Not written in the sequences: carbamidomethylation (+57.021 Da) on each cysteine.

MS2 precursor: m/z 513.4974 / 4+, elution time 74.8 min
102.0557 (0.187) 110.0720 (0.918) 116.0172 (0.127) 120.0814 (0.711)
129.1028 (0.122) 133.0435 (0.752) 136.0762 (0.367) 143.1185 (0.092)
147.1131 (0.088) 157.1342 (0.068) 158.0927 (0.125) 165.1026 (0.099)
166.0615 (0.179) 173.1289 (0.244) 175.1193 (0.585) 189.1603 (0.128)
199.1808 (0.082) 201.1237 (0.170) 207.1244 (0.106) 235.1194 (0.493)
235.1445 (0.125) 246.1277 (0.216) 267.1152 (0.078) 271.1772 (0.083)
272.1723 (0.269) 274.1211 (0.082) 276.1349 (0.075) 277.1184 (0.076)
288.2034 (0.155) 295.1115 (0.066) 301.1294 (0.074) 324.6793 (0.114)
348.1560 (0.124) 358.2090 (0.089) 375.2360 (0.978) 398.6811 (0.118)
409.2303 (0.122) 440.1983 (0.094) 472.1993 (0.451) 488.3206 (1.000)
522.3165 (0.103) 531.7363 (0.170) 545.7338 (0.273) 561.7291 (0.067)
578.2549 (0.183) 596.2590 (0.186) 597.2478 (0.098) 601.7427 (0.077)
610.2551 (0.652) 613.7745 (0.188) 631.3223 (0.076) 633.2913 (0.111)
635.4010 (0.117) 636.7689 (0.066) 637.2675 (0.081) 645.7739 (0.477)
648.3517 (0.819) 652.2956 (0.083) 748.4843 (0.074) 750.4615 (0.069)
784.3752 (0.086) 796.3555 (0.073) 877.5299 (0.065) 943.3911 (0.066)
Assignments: 175.1193: y1 +R, 288.2034: y2 +I, 375.2360: y3 +S, 488.3206: y4 +L, 648.3517: y5 +C, 324.6793: y5 2+, 235.1194: b2 +PH, 633.2913: b5 +FNH, 796.3555: b6 +Y, 398.6811: b6 2+, 943.3911: b7 +M[Oxidation], 472.1993: b7 2+, 545.7338: b8 2+ +F, 610.2551: b9 2+ +E, 645.7739: b10 2+ +A, 158.0927: y1-NH3, 271.1772: y2-NH3, 358.2090: y3-NH3, 631.3223: y5-NH3, 601.7427: b9-NH3 2+, 636.7689: b10-H2O 2+, 207.1244: a2, 173.1289: internal-LS-CO, 201.1237: internal-LS, 246.1277: internal-IC-CO, 267.1152: internal-M[Oxidation]F-CO, 274.1211: internal-IC, 277.1184: internal-FE, 295.1115: internal-M[Oxidation]F, 301.1294: internal-HY, 348.1560: internal-FEA, 102.0557: E immonium, 110.0720: H immonium, 120.0814: F immonium, 133.0435: C(cam) immonium, 136.0762: Y immonium, 637.2675: b10-H2O 2+ isotope
Suggested sequence: PHFNHYM[Oxidation]FEAICLSIR 99%
Formula: C93H135N25O24S2
Calculated monoisotopic mass: 2049.9553 Da
Precursor error: +2.5 ppm
Observed mass: 2049.960 Da
Order taken from the database: P1-H2, F3-H5

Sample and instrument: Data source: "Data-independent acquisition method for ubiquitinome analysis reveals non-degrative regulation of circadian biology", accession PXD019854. Taxonomy: Homo sapiens. For digestion, trypsin was used. Spectra from Q Exactive, fragmentation method HCD.